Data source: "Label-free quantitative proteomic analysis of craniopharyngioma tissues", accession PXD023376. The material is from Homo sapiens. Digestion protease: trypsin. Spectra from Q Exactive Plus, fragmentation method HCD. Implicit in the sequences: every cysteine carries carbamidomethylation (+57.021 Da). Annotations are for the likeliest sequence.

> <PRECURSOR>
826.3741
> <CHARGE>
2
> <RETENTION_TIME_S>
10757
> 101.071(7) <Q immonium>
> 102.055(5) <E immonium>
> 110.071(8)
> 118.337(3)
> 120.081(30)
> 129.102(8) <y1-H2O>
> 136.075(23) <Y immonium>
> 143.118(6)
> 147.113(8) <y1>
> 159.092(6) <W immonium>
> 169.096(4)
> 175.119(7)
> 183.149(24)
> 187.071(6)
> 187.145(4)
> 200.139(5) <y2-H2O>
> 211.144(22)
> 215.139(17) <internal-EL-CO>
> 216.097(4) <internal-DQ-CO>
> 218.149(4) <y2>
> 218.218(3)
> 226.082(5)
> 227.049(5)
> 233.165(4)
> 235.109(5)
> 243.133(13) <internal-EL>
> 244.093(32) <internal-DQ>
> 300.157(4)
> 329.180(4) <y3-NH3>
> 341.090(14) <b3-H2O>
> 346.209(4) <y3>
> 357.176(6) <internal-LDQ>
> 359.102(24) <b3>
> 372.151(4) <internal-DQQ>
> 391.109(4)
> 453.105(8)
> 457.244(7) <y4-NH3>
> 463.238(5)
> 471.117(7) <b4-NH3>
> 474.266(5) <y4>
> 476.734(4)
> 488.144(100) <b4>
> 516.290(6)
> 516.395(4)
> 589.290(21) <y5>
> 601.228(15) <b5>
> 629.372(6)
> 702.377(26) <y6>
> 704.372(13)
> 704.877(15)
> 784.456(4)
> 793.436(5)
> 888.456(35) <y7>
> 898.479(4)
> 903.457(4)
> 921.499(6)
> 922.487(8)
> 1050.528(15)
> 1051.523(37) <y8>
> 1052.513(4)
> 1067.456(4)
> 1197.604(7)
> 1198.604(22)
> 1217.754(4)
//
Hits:
1) CTN[-17.0265]ELYWLDQQAK - low
Neutral mass: 1650.734 Da